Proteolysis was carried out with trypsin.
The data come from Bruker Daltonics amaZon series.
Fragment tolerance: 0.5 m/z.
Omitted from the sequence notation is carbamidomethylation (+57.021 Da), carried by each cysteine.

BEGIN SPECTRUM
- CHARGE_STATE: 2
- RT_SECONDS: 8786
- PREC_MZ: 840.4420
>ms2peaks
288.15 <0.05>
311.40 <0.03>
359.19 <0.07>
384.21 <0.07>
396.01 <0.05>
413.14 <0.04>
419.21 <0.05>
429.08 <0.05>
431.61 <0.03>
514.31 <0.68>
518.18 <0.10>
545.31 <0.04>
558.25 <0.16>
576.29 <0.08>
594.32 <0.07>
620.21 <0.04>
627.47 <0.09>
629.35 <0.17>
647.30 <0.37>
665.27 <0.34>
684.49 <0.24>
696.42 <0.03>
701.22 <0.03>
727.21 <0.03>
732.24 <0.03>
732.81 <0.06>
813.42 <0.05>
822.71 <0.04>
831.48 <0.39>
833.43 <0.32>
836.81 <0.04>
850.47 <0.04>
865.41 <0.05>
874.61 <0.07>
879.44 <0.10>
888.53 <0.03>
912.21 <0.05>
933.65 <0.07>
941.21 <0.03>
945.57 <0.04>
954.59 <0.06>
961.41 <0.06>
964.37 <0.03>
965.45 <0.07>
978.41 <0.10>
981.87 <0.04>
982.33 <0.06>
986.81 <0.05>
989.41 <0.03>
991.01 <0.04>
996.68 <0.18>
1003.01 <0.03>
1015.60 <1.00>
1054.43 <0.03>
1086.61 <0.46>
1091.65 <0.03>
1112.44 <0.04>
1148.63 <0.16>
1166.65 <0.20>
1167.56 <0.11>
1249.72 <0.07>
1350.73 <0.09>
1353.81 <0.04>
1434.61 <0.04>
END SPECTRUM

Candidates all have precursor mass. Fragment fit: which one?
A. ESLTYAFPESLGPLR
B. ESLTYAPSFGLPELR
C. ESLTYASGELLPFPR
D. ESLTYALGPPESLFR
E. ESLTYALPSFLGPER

It's B: ESLTYAPSFGLPELR. Number of matched b and y ions: 9 for A, 15 for B, 10 for C, 8 for D and 8 for E.

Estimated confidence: confident
Peak labels: y2 288.15 | y4 514.31 | b5-H2O 576.29 | b5 594.32 | y5 627.47 | b6-H2O 647.30 | b6 665.27 | y6 684.49 | y7-H2O 813.42 | b9-H2O 978.41 | b9 996.68 | y9 1015.60 | y10 1086.61 | b11-H2O 1148.63 | b11 1166.65 | b11 M+1 1167.56 | y11 1249.72 | y12 1350.73